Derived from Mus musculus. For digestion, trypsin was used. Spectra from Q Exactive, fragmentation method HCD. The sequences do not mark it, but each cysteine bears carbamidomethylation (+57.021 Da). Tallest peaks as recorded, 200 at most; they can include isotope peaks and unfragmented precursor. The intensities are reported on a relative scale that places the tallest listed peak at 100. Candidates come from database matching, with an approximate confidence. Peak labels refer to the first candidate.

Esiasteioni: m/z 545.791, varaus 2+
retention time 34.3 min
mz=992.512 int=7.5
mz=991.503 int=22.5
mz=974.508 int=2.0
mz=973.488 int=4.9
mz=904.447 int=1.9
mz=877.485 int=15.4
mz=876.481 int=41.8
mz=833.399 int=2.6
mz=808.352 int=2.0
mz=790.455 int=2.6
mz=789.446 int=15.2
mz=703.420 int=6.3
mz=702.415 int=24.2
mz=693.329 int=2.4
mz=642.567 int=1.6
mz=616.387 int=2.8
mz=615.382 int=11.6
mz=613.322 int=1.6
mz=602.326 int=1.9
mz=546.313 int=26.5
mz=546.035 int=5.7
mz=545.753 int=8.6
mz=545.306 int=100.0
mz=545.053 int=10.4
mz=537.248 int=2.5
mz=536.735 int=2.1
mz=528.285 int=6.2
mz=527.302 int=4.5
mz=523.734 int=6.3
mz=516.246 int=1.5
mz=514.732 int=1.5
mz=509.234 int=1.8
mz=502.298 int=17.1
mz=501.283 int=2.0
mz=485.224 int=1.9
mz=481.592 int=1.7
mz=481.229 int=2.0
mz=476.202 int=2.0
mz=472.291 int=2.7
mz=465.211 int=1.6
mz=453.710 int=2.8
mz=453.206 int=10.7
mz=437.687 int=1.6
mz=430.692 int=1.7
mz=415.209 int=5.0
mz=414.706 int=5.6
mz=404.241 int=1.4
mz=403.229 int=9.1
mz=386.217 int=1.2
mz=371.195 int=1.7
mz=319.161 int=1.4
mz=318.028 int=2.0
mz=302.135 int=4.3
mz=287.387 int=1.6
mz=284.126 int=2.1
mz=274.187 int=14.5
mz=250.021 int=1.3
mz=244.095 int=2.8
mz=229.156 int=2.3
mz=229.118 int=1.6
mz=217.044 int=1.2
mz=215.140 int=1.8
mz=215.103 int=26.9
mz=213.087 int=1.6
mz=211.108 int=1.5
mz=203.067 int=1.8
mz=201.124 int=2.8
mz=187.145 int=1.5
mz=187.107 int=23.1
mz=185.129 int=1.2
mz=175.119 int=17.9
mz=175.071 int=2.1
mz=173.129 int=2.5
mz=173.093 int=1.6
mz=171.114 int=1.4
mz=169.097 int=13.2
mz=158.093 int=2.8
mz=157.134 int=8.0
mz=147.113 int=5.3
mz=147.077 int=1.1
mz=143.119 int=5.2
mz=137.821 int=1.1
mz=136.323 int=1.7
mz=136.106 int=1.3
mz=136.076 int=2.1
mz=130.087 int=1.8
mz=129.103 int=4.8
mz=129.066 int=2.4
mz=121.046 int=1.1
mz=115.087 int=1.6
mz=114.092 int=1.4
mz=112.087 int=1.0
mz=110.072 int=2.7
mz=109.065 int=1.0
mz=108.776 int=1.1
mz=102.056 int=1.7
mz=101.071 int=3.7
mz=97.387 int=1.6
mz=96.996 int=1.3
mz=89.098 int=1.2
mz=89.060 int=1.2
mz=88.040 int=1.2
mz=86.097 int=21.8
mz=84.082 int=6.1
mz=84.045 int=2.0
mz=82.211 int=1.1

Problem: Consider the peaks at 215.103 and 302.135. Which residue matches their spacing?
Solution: Between the peaks lies a gap of 87.032, matching serine (S), for which the residue mass is 87.032.

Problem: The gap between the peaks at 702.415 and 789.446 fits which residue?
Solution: Observed 87.031, residue mass 87.032, matched to serine (S).

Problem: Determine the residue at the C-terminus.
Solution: Arginine (R)

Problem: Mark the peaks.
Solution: 175.119 y1 +R | 274.187 y2 +V | 403.229 y3 +E | 502.298 y4 +V | 615.382 y5 +L | 702.415 y6 +S | 789.446 y7 +S | 876.481 y8 +S | 991.503 y9 +D | 215.103 b2 +VD | 302.135 b3 +S | 476.202 b5 +SS | 158.093 y1-17 | 386.217 y7-18(2+) | 973.488 y9-18 | 284.126 b3-18 | 187.107 a2 | 147.077 int SS-28 | 173.129 int SL-28 | 175.071 int SS | 201.124 int SL | 203.067 int DS | 211.108 int VE-18 | 229.118 int VE | 84.045 imm(E-18) | 86.097 imm(L/I) | 88.040 imm(D) | 102.056 imm(E) | 112.087 imm(R-17) | 616.387 y5 iso1 | 703.420 y6 iso1 | 790.455 y7 iso1 | 877.485 y8 iso1 | 992.512 y9 iso1

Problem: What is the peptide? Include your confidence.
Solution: VDSSSLVEVR (confidence 99%)

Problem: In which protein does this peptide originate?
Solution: Ephrin type-A receptor 6 (Epha6, Q62413), residues 223 to 232.

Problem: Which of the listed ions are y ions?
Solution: y1, y2, y3, y4, y5, y6, y7, y8 and y9.

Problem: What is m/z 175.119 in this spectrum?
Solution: Assignment for m/z 175.119: y1, i.e. the last residue (R), charge 1+.